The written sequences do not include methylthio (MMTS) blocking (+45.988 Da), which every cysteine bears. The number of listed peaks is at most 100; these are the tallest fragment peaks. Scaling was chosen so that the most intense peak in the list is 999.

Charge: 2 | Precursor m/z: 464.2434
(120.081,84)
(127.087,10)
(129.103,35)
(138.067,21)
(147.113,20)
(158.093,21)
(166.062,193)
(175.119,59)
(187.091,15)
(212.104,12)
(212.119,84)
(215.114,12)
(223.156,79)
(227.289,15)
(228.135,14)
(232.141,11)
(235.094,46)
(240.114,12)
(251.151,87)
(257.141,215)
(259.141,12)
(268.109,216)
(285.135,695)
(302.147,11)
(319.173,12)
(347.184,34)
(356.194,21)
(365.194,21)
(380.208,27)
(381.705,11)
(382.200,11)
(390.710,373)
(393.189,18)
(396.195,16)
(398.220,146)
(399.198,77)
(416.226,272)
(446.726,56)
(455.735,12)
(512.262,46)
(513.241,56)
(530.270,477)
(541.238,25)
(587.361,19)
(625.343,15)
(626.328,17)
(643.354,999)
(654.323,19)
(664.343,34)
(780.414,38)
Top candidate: FHEKNPR (0.70)
Precursor neutral mass: 926.472 Da
Labelled peaks:
y5: 643.354
b2: 285.135
y6++: 390.710
a2: 257.141
F immonium: 120.081
y1: 175.119
y6: 780.414
y1-NH3: 158.093
y5-NH3: 626.328
y5-H2O: 625.343
int(NP): 212.104
prec-NH3++: 455.735
y6-H2O++: 381.705
y6-NH3++: 382.200

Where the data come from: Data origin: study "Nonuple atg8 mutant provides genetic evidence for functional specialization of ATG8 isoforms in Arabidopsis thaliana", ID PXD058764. Biological source: Arabidopsis thaliana. Digestion of the proteins employed trypsin. MS2 spectra: HCD, acquired on Orbitrap Exploris 480.